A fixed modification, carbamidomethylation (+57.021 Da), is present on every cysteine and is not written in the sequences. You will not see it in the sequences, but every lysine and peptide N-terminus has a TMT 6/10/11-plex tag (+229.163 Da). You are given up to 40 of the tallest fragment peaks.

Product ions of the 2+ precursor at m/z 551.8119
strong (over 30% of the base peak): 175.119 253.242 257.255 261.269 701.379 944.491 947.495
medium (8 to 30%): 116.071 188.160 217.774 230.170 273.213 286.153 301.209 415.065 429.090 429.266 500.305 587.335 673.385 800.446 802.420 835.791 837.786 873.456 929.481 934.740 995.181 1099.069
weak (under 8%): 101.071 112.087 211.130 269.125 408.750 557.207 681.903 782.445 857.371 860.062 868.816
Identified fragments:
y1	175.119
y7	802.420
b1	301.209
b2	429.266
b3	500.305
b4	587.335
b5	701.379
b6	800.446
y2-NH3	286.153
a1	273.213
a5	673.385
immonium Q	101.071
immonium R-NH3	112.087
whole tag	230.170
ID: AQASNVQR (0.99)
PTMs: only the fixed ones; Elemental formula: C42[13C]4H80N15[15N]O15; Precursor mass error: -0.1 ppm; Bonds covered: 7 of 7; Protein: Cystatin domain-containing protein (MGAL_10B014827, A0A8B6GXU9); Neutral mass: 1101.609 Da

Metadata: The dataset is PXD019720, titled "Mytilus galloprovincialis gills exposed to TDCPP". The sample was taken from Mytilus galloprovincialis. Experimental condition: run type: fraction series; material: gills; mixed conditions: control, solvent control (acetone) and TDCPP 10 µg/L at 7 and 28 days; extract: high pH reversed-phase peptide fraction; fraction: fraction 2. The proteins had been digested by trypsin. Acquired on LTQ Orbitrap Elite.